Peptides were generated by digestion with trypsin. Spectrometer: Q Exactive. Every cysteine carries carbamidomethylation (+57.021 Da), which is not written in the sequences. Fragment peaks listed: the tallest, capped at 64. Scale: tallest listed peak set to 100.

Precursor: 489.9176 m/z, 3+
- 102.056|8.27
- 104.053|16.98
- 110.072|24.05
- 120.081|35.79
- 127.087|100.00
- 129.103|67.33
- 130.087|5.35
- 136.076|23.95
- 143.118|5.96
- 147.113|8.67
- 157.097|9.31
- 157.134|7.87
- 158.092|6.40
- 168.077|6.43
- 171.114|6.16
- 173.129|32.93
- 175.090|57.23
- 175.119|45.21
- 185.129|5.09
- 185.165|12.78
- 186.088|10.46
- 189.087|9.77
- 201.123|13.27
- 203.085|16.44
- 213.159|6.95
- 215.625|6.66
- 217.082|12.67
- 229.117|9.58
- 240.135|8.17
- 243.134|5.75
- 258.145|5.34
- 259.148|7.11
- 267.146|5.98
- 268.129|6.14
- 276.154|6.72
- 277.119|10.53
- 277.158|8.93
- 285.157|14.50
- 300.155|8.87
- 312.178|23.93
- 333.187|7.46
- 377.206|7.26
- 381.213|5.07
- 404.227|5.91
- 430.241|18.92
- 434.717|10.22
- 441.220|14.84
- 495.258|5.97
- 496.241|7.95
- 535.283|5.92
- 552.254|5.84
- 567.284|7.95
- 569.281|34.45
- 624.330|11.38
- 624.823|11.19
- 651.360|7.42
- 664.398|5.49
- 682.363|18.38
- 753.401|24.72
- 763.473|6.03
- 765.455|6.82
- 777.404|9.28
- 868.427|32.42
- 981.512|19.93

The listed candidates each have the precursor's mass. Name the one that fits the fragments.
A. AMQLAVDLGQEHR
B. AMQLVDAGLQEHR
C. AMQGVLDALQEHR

Best fit: C

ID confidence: almost certain
Assigned peaks: 175.119: y1, 312.178: y2, 441.220: y3, 569.281: y4, 682.363: y5, 753.401: y6, 377.206: y6(2+), 868.427: y7, 434.717: y7(2+), 981.512: y8, 203.085: b2, 158.092: y1-17, 552.254: y4-17, 624.330: y11-18(2+), 624.823: y11-17(2+), 175.090: a2, 285.157: internal QGV, 300.155: internal LDA, 102.056: immonium E, 104.053: immonium M, 110.072: immonium H